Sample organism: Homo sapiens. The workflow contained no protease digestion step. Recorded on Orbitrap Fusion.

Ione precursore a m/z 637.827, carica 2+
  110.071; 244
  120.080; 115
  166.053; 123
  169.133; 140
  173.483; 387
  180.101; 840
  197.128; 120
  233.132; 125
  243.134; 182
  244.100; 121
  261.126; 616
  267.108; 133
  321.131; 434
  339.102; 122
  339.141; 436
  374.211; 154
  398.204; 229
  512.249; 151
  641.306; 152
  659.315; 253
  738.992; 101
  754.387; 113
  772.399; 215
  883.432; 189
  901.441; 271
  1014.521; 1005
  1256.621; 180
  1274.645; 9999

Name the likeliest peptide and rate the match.
1. IM[+15.9949]IEIFNHEL	99%

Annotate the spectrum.
H immonium at 110.071, F immonium at 120.080, b2-CH4SO at 197.128, a2 at 233.132, y2-H2O at 243.134, b2 at 261.126, b3 at 374.211, y3 at 398.204, y4 at 512.249, y5-H2O at 641.306, y5 at 659.315, y6-H2O at 754.387, y6 at 772.399, y7-H2O at 883.432, y7 at 901.441, precursor at 1274.645

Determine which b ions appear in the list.
b2 and b3.

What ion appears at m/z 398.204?
m/z 398.204 is labelled y3, which refers to the last 3 residues (HEL), charge 1+.

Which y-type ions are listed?
y3, y4, y5, y6 and y7.

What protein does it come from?
Small subunit processome component 20 homolog (UTP20, O75691), residues 1927 to 1936.